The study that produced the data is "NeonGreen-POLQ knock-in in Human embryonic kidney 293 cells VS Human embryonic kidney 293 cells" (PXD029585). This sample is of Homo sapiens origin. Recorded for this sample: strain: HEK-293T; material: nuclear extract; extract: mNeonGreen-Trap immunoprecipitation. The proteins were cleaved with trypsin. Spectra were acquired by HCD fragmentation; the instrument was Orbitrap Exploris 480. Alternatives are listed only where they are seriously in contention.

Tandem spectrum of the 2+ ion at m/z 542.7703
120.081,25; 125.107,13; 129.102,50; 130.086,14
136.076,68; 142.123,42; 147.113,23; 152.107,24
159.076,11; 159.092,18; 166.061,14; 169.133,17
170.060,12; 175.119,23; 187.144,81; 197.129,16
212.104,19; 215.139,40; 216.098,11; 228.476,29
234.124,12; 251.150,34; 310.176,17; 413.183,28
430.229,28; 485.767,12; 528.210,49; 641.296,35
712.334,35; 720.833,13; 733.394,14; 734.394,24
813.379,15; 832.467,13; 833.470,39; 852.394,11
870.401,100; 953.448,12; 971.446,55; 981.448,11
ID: LTGTAIDCYK
Probability: 0.99
Not ruled out: none found
PTMs: none
Elemental formula: C47H77N11O16S
Monoisotopic mass: 1083.5270 Da
Precursor mass error: -0.9 ppm
Share of listed intensity explained: 60%
Bonds covered: 9 of 9
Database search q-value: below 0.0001
Source protein: Pre-mRNA-splicing factor 38A (PRPF38A, Q8NAV1)
Peak labels: 147.11 is y1, 310.18 is y2, 413.18 is y3, 528.21 is y4, 641.30 is y5, 712.33 is y6, 813.38 is y7, 870.40 is y8, 971.45 is y9, 215.14 is b2, 129.10 is y1-18, 130.09 is y1-17, 852.39 is y8-18, 953.45 is y9-18, 197.13 is b2-18, 187.14 is a2, 159.08 is int. TG, 136.08 is immonium Y